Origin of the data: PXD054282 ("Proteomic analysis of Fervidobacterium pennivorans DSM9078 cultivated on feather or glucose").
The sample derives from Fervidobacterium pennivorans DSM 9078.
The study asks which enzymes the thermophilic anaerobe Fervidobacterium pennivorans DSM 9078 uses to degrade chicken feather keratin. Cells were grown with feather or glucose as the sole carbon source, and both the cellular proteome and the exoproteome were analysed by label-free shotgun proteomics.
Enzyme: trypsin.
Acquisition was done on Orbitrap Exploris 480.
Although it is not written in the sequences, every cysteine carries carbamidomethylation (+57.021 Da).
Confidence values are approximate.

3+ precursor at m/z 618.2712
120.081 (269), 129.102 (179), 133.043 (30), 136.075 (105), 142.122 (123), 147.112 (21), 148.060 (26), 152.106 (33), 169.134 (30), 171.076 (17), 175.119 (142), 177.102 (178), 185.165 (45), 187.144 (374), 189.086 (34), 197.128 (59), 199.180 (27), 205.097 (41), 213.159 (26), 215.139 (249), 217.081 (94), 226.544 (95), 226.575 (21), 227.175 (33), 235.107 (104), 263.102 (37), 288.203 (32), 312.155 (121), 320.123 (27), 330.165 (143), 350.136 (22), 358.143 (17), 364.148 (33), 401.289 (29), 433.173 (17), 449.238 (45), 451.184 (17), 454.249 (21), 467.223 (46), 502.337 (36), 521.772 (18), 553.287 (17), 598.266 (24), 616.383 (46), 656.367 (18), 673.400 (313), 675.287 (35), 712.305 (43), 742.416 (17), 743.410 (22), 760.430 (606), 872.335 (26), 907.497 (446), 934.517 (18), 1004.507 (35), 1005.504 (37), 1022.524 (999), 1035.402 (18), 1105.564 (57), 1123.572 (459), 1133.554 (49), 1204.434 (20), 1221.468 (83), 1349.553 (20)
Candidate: GFDALKGEYCNMYER
Confidence in the match: 99%
Modifications: only the fixed ones | Elemental formula: C80H117N21O26S2 | Precursor mass error: -0.1 ppm | Explained intensity: 17% | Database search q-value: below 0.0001 | Protein: Chaperonin GroEL (groEL, H9U9J6) | Location: 477-491 | Organism: Fervidobacterium pennivorans | Neutral mass: 1851.792 Da
Assigned peaks: 120.08 [imm(F)]; 133.04 [imm(C(cam))]; 136.08 [imm(Y)]; 175.12 [y1]; 177.10 [a2]; 205.10 [b2]; 320.12 [b3]; 467.22 [y3]; 598.27 [y4]; 675.29 [y10^2]; 712.31 [y5]; 872.34 [y6]; 1035.40 [y7]; 1204.43 [y9-NH3]; 1221.47 [y9]; 1349.55 [y10]